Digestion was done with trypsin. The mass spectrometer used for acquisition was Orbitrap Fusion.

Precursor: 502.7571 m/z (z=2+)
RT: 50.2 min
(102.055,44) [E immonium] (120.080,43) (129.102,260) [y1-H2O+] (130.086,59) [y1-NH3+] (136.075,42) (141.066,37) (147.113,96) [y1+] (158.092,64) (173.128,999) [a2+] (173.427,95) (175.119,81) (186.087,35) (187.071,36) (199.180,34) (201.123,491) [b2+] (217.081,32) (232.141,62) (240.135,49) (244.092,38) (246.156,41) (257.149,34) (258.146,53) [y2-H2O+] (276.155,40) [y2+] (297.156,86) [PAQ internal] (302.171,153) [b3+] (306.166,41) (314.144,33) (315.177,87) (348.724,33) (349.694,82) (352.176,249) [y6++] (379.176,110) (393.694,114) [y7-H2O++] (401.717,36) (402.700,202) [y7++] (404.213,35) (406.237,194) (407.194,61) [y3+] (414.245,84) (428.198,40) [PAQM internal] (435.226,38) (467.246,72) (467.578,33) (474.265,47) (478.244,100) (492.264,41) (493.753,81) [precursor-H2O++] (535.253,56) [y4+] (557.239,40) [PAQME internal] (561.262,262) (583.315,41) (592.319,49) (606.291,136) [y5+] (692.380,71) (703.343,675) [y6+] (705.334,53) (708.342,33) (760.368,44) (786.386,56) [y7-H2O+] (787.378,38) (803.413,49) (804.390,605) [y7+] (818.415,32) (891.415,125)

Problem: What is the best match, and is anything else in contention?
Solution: {"SITPAQMEK": "firm, 99%"}

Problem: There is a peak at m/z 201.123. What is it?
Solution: The peak at m/z 201.123 belongs to b2+, i.e. the first 2 residues (SI), charge 1+.

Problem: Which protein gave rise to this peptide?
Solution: Alcohol dehydrogenase class IV (ABID13_000477, A0A3E2VK13, Enterocloster citroniae), residues 374 to 382.

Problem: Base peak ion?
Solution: m/z 173.128 is a2+: the first 2 residues (SI), charge 1+, minus CO.